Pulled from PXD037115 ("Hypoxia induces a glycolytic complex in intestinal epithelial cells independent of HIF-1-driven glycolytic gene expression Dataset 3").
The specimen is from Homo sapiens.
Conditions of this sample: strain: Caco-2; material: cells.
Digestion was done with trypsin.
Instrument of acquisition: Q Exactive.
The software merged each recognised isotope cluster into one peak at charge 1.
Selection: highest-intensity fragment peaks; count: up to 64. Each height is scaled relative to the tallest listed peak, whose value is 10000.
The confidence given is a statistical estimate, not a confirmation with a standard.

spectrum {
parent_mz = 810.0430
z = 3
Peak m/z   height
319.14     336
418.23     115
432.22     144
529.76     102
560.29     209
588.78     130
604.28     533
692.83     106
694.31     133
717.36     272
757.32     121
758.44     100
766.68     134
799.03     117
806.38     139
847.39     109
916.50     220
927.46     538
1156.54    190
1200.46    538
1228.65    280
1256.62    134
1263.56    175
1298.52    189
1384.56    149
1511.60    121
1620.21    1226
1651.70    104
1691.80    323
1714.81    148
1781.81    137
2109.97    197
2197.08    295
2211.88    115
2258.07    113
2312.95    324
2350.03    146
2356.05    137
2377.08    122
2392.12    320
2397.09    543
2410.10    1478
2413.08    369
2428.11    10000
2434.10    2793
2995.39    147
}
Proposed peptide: NGFIQSLKDDPSQS(ph)TNVLGEAK
Assignment confidence: 30%
Runners-up: NGFIQSLKDDPS(ph)QSTNVLGEAK (prob. 15%)
Annotated peaks for the leading candidate: b3 = 319.14 | b5 = 560.29 | y19 = 2109.97 | b16-H3PO4 = 1714.81 | b4 = 432.22 | y16 = 1781.81 | y15-NH3 = 1651.70